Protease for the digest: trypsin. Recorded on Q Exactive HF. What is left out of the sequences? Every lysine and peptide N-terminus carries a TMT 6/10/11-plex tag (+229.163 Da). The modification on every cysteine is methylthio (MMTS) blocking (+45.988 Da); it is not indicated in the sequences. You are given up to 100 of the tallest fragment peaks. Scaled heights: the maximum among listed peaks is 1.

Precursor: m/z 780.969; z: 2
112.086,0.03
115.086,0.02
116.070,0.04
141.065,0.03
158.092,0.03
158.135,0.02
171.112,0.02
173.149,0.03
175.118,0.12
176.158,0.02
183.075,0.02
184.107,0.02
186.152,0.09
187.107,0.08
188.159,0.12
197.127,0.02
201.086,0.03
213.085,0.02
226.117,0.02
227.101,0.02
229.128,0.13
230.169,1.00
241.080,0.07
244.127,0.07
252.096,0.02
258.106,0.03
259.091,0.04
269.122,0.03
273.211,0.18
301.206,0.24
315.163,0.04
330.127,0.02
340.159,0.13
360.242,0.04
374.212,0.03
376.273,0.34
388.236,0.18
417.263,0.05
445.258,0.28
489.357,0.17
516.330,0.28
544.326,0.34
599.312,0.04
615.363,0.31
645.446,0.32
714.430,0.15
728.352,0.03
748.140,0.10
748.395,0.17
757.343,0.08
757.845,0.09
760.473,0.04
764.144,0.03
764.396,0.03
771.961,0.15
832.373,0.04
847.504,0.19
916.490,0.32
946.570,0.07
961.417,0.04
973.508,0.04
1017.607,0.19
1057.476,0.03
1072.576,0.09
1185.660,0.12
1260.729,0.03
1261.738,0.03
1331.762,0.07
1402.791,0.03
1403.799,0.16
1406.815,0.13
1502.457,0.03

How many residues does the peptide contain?
Residues: 12.

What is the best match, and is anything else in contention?
  ASGVAVSDGVIK - 0.99

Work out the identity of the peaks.
mz,ion
171.11,VA internal
187.11,VS internal
226.12,SGV-18 internal
230.17,whole tag
244.13,SGV internal
273.21,a1
301.21,b1
315.16,SGVA internal
360.24,a2
376.27,y1
388.24,b2
417.26,a3
445.26,b3
489.36,y2
516.33,a4
544.33,b4
615.36,b5
645.45,y4
714.43,b6
760.47,y5
771.96,parent-18^2
847.50,y6
916.49,b8
946.57,y7
973.51,b9
1017.61,y8
1072.58,b10
1185.66,b11
1260.73,y11
1261.74,y11+i

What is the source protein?
Cofilin-1 (Cfl1, P18760, Mus musculus), residues 2 to 13; it is shared, with other genes numbering 2.

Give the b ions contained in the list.
b1, b2, b3, b4, b5, b6, b8, b9, b10 and b11.

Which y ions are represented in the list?
y1, y2, y4, y5, y6, y7, y8 and y11.